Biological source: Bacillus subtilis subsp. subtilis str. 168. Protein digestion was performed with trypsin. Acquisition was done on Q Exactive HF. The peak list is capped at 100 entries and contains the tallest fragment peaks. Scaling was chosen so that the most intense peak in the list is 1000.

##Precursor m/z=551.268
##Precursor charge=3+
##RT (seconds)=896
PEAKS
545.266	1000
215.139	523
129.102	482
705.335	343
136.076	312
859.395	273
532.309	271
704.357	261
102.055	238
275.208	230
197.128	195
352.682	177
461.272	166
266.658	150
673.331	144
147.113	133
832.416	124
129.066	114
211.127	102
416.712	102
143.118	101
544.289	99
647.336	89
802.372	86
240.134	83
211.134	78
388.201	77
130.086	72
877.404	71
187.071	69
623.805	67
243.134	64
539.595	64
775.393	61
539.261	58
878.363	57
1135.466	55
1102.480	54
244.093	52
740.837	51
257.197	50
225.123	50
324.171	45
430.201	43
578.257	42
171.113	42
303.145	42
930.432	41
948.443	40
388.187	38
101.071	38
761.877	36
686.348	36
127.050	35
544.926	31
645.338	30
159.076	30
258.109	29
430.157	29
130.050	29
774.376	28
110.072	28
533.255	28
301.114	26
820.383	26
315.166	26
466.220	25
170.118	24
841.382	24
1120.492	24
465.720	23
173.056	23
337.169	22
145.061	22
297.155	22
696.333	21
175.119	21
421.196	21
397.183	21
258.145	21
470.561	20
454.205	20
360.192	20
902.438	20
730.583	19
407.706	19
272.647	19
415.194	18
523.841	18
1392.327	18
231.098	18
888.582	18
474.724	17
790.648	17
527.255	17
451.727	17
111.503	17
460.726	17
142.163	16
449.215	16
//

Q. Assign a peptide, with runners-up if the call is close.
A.
#1 EIYREEGAGDAGEKK - very high, 99%

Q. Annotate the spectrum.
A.
101.071: int. GA-CO
102.055: a1
129.066: int. GA
129.102: y1-H2O
130.086: y1-NH3
136.076: immonium Y
145.061: int. GD-CO
147.113: y1
159.076: int. EG-CO
173.056: int. GD
187.071: int. EG
215.139: a2
225.123: b2-H2O
243.134: b2
244.093: int. AGD
257.197: y2-H2O
258.109: int. EGA
258.145: y5-NH3++
266.658: y5++
272.647: b4-H2O++
275.208: y2
301.114: int. GAGD
315.166: y6-H2O++
324.171: y6++
337.169: b5-H2O++
352.682: y7++
388.187: b3-H2O
388.201: y8++
397.183: int. REE-H2O
407.706: y9-H2O++
415.194: int. REE
416.712: y9++
430.201: b7-H2O++
449.215: int. YRE
461.272: y4
465.720: b8-H2O++
466.220: b8-H2O++ isotope
470.561: y13+++
474.724: b8++
532.309: y5
544.289: b4-H2O
545.266: precursor-H2O+++
578.257: int. YREE
623.805: y12++
647.336: y6
673.331: b5-H2O
686.348: y7-H2O
696.333: y13-H2O++
704.357: y7
705.335: y13++
761.877: y14++
775.393: y8
802.372: b6-H2O
820.383: b6
832.416: y9
859.395: b7-H2O
877.404: b7
930.432: b8-H2O
948.443: b8
1102.480: b10-H2O
1120.492: b10